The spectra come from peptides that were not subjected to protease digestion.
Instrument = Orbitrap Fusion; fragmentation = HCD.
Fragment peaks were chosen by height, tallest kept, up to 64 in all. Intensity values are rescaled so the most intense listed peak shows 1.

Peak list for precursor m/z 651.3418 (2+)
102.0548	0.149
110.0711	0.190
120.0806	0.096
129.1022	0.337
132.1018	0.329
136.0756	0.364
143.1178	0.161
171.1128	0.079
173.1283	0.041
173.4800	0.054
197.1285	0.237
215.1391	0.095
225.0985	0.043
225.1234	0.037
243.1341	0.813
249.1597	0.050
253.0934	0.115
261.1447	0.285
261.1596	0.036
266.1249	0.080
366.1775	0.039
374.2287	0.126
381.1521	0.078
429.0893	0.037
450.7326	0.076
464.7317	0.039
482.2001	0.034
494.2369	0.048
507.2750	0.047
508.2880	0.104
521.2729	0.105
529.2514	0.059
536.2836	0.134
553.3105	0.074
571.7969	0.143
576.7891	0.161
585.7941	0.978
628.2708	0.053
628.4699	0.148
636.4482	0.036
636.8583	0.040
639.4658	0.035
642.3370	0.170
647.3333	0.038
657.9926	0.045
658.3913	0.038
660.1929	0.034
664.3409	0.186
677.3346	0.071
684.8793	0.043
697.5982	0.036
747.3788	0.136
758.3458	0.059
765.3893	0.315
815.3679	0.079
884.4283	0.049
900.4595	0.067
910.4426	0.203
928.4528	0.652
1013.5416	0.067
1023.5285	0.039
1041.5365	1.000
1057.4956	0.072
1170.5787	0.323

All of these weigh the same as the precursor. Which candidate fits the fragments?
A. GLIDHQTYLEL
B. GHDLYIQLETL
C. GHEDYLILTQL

A - GLIDHQTYLEL.

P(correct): 0.99
Fragment ions:
m/z 102.0548: immonium E
m/z 110.0711: immonium H
m/z 132.1018: y1
m/z 136.0756: immonium Y
m/z 143.1178: a2
m/z 171.1128: b2
m/z 225.0985: internal DH-CO
m/z 243.1341: y2-H2O
m/z 253.0934: internal DH
m/z 261.1447: y2
m/z 266.1249: internal HQ
m/z 366.1775: internal IDH
m/z 374.2287: y3
m/z 381.1521: internal DHQ
m/z 464.7317: b8(2+)
m/z 482.2001: internal DHQT
m/z 494.2369: internal IDHQ
m/z 508.2880: a5
m/z 521.2729: b9(2+)
m/z 536.2836: b5
m/z 576.7891: b10-H2O(2+)
m/z 585.7941: b10(2+)
m/z 642.3370: precursor-H2O(2+)
m/z 664.3409: b6
m/z 747.3788: b7-H2O
m/z 765.3893: b7
m/z 900.4595: a8
m/z 910.4426: b8-H2O
m/z 928.4528: b8
m/z 1013.5416: a9
m/z 1023.5285: b9-H2O
m/z 1041.5365: b9
m/z 1170.5787: b10